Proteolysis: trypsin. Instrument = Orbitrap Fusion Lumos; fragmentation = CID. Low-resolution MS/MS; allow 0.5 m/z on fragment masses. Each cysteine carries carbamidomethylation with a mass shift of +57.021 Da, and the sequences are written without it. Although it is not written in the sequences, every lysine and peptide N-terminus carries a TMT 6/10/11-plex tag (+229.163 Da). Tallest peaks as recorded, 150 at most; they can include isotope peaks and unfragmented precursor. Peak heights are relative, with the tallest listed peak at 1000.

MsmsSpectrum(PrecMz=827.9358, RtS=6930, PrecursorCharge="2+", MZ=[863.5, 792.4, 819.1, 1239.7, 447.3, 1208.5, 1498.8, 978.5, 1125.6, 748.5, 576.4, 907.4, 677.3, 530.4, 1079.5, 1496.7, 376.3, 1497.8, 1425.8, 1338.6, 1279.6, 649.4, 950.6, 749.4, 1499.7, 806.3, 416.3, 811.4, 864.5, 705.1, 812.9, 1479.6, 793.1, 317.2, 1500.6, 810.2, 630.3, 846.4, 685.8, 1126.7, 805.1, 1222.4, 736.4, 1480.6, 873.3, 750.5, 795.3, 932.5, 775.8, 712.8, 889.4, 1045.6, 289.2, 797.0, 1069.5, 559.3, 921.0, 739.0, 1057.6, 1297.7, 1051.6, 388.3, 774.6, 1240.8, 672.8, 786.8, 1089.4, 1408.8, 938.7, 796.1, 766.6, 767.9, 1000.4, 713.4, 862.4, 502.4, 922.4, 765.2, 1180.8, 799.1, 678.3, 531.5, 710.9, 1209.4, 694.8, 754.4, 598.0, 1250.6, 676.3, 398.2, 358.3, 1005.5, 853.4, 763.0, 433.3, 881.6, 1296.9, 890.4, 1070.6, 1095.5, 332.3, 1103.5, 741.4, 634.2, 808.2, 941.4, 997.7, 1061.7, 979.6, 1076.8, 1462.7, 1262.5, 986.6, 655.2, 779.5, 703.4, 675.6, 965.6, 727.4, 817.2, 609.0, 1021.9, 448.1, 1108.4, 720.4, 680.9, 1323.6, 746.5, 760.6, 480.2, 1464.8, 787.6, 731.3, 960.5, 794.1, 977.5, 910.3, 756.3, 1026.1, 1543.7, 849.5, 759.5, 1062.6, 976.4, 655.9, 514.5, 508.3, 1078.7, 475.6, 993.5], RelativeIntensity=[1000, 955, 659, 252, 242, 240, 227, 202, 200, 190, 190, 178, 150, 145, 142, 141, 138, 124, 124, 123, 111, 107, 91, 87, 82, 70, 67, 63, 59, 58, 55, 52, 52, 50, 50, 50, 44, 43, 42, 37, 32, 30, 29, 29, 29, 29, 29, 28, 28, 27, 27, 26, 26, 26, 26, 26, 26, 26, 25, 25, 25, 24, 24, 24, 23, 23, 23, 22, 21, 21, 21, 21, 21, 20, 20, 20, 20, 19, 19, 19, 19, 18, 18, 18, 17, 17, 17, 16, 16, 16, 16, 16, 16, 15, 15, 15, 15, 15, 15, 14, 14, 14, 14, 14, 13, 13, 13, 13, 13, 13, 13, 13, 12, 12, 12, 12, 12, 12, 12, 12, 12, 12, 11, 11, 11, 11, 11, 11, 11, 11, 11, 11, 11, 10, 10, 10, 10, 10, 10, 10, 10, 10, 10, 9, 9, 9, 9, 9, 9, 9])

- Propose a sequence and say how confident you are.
  #1 SVNFADSEEAK	0.99

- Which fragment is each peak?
  289.2 -> a1 | 317.2 -> b1 | 376.3 -> y1 | 388.3 -> a2 | 416.3 -> b2 | 447.3 -> y2 | 530.4 -> b3 | 531.5 -> b3 13C | 559.3 -> y3-NH3 | 576.4 -> y3 | 649.4 -> a4 | 677.3 -> b4 | 678.3 -> b4 13C | 748.5 -> b5 | 749.4 -> b5 13C | 792.4 -> y5 | 819.1 -> p-H2O^2+ | 846.4 -> b6-NH3 | 863.5 -> b6 | 864.5 -> b6 13C | 889.4 -> y6-H2O | 890.4 -> y6-H2O 13C | 907.4 -> y6 | 932.5 -> b7-H2O | 950.6 -> b7 | 978.5 -> y7 | 979.6 -> y7 13C | 1051.6 -> a8 | 1079.5 -> b8 | 1125.6 -> y8 | 1126.7 -> y8 13C | 1208.5 -> b9 | 1209.4 -> b9 13C | 1239.7 -> y9 | 1240.8 -> y9 13C | 1279.6 -> b10 | 1338.6 -> y10

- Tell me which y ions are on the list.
  y1, y2, y3, y5, y6, y7, y8, y9 and y10.

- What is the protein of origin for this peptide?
  Alpha-1-antiproteinase (Serpina1, P17475), residues 162 to 172 (not unique: other genes encoding it, 1).